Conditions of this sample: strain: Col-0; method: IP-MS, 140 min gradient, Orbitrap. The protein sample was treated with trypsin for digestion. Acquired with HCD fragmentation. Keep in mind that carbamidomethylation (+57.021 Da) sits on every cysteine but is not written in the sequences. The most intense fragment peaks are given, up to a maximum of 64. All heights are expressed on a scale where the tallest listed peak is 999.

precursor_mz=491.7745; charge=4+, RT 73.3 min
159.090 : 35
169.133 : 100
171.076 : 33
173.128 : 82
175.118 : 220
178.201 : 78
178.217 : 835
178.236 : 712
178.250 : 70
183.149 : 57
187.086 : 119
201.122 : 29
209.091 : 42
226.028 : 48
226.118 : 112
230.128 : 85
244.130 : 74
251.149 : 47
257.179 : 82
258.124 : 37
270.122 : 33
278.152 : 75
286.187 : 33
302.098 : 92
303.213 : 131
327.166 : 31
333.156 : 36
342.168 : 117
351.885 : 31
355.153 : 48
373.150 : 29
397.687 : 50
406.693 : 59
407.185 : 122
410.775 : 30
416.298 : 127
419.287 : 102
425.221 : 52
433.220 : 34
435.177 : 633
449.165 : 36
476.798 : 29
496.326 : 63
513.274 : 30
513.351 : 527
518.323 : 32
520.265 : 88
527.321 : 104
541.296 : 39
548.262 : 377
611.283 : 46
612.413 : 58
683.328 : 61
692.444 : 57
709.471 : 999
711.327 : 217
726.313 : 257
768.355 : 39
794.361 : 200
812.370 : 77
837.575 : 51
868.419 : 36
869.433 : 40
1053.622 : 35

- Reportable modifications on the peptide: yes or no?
  Yes, the peptide is modified: cyclisation to pyroglutamate on the N-terminus.

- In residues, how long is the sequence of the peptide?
  16 residues long.

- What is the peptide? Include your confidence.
  [-17.0265]-QWHLYTVTDKPVPIKR
Probability correct: 0.99

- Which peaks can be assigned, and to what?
  175.118 -> y1 | 303.213 -> y2 | 416.298 -> y3 | 513.351 -> y4 | 257.179 -> y4(2+) | 612.413 -> y5 | 709.471 -> y6 | 837.575 -> y7 | 419.287 -> y7(2+) | 476.798 -> y8(2+) | 527.321 -> y9(2+) | 351.885 -> y9(3+) | 435.177 -> b3 | 548.262 -> b4 | 711.327 -> b5 | 812.370 -> b6 | 406.693 -> b6(2+) | 286.187 -> y2-NH3 | 496.326 -> y4-NH3 | 692.444 -> y6-NH3 | 410.775 -> y7-NH3(2+) | 518.323 -> y9-H2O(2+) | 794.361 -> b6-H2O | 397.687 -> b6-H2O(2+) | 270.122 -> a2 | 407.185 -> a3 | 520.265 -> a4 | 683.328 -> a5 | 173.128 -> internal TV-CO | 201.122 -> internal TV | 244.130 -> internal DK | 251.149 -> internal HL | 159.090 -> imm W

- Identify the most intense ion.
  For m/z 709.471, the assignment is y6: the last 6 residues (PVPIKR), charge 1+.

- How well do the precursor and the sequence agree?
  A theoretical m/z of 491.7743 puts the error at +0.5 ppm.

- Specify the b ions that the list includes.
  b3, b4, b5 and b6.